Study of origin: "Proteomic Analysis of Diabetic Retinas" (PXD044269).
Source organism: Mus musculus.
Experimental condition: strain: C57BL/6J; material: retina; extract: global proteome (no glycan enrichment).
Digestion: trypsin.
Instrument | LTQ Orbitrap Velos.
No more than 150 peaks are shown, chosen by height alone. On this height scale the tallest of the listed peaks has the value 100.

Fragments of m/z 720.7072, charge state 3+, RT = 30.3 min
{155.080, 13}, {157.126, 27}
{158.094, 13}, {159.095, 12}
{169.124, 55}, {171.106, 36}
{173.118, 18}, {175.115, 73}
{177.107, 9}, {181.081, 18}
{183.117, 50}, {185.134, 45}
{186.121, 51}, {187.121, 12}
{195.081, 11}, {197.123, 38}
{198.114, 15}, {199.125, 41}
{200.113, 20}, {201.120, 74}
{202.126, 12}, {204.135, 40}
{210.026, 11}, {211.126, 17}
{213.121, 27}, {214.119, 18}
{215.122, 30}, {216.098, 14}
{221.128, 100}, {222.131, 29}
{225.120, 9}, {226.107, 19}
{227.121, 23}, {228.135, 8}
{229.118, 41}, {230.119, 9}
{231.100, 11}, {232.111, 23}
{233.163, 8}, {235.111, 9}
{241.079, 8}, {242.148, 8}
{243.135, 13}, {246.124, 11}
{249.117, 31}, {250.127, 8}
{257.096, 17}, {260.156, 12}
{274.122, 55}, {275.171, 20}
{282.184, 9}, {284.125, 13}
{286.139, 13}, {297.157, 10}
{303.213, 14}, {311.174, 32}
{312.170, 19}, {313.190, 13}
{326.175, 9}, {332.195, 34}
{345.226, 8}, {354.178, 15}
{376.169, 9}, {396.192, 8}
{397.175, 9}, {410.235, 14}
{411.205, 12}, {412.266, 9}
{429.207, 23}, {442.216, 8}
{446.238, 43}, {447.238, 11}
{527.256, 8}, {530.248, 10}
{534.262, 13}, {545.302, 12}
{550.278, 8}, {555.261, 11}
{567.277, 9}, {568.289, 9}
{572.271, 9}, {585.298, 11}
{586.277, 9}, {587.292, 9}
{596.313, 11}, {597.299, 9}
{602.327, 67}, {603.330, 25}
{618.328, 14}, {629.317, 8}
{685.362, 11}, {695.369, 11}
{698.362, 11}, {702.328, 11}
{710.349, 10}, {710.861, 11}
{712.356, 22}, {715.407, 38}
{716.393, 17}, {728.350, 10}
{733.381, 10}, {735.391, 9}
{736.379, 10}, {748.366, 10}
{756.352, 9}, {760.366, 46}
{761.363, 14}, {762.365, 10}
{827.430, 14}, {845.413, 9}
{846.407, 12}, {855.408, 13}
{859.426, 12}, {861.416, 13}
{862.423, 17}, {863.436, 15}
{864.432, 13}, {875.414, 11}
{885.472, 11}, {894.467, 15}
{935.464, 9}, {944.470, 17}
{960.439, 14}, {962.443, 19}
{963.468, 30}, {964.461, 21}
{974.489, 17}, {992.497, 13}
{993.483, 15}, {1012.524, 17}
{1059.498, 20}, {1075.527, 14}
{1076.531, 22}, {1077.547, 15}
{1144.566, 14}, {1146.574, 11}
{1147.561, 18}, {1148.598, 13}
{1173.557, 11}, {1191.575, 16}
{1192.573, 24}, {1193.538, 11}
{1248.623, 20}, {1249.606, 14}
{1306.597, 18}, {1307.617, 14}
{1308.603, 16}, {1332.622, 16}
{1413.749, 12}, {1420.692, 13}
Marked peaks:
ion	m/z
y2 +GK	204.14
y3 +A	275.17
y4 +G	332.20
y5 +N	446.24
y6 +V	545.30
y7 +G	602.33
y8 +L	715.41
y18^2+	894.47
b2 +LC[+57.0215]	274.12
b12	1332.62
y5-NH3	429.21
y7-NH3	585.30
a2	246.12
y5 13C	447.24
y7 13C	603.33
Leading candidate: LC[+57.0215]VGVRPGEC[+57.0215]FGLLGVNGAGK - 0.99
PTMs: carbamidomethylation on C2 and carbamidomethylation on C10
Calculated mass: 2159.0980 Da
Bond coverage: 10 of 20
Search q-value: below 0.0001
Measured neutral mass: 2159.100 Da
Order taken from the database: L1-C2, G4-G12, G20-K21